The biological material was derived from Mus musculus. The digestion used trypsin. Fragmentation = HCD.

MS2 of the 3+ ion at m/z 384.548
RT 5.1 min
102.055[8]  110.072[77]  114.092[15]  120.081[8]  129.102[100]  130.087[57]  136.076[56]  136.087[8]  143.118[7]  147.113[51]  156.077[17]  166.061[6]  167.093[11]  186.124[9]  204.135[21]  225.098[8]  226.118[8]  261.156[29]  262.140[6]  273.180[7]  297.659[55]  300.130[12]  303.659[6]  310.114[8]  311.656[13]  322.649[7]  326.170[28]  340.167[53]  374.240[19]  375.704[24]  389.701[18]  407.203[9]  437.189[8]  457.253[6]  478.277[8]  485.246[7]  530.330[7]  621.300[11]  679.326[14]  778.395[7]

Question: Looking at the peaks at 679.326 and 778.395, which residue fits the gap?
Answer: Subtraction gives 99.069, which matches the residue mass of valine (V) (99.068).

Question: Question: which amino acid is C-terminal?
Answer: Lysine (K)

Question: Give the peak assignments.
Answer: 147.11 is y1 +K; 204.14 is y2 +G; 261.16 is y3 +G; 374.24 is y4 +L; 530.33 is y6 +GV; 485.25 is b4; 311.66 is b5++ +H; 679.33 is b6 +G; 340.17 is b6++; 778.40 is b7 +V; 389.70 is b7++; 129.10 is y1-H2O; 130.09 is y1-NH3; 186.12 is y2-H2O; 457.25 is a4; 102.06 is immonium E; 110.07 is immonium H

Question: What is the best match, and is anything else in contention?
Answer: AQREHGVLGGK [0.99]

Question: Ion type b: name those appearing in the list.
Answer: b4, b5, b6 and b7.

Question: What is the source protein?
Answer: Putative hydrolase DDAH2 (Ddah2, Q99LD8), residues 41 to 51.

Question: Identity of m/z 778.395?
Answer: The signal at m/z 778.395 corresponds to b7, namely the first 7 residues (AQREHGV), charge 1+.